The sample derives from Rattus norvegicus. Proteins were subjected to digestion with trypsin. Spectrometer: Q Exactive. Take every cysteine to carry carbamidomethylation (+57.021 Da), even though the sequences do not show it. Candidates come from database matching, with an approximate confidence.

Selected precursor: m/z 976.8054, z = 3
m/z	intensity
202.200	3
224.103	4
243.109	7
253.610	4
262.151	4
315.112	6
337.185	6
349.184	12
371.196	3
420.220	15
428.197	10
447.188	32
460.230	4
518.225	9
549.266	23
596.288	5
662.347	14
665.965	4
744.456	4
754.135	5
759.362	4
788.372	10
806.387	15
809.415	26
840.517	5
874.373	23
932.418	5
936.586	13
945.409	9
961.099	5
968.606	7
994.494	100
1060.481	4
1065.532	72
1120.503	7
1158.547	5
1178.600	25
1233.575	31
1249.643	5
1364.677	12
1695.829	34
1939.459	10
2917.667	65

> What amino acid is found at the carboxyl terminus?
It is arginine (R).

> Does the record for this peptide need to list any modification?
No, there is none to report.

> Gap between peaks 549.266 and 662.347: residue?
Observed 113.081, residue mass 113.084, matched to leucine or isoleucine (L/I).

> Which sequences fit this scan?
GQGVYLGMPGCLPAYDALAGQFIEASSR (almost certain, 99%)

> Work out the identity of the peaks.
mz,ion
262.151,y2+
349.184,y3+
420.220,y4+
549.266,y5+
662.347,y6+
809.415,y7+
994.494,y9+
1065.532,y10+
1249.643,y12+
1364.677,y13+
1695.829,y16+
243.109,b3+
806.387,b8+
1233.575,b12+
460.230,y8-H2O++
788.372,b8-H2O+
315.112,int. PGC
428.197,int. PGCL
447.188,int. PAYD
518.225,int. PAYDA
596.288,int. PGCLPA